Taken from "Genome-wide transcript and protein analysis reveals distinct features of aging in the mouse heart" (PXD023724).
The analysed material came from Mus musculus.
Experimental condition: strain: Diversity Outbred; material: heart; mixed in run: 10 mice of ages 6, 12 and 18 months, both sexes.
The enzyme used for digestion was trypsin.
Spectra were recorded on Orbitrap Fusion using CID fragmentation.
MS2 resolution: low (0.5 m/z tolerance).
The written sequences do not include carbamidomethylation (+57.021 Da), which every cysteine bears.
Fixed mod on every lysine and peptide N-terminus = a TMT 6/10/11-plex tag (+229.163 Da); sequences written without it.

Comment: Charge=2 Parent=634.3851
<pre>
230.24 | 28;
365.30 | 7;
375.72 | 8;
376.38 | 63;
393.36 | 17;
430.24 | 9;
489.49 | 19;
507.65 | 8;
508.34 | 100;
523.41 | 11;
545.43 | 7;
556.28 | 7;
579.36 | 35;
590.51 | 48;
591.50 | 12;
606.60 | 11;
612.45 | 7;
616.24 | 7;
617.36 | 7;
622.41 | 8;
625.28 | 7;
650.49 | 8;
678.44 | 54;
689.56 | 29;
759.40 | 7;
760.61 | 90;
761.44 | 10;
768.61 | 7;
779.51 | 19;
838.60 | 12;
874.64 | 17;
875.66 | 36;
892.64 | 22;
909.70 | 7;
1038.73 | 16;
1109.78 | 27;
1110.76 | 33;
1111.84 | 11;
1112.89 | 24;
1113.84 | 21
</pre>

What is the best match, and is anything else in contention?
YDAVTIK [confident]

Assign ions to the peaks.
* 365.30 = a1
* 376.38 = y1
* 393.36 = b1
* 489.49 = y2
* 508.34 = b2
* 579.36 = b3
* 590.51 = y3
* 591.50 = y3 13C
* 650.49 = a4
* 678.44 = b4
* 689.56 = y4
* 760.61 = y5
* 761.44 = y5 13C
* 779.51 = b5
* 874.64 = b6-H2O
* 875.66 = y6
* 892.64 = b6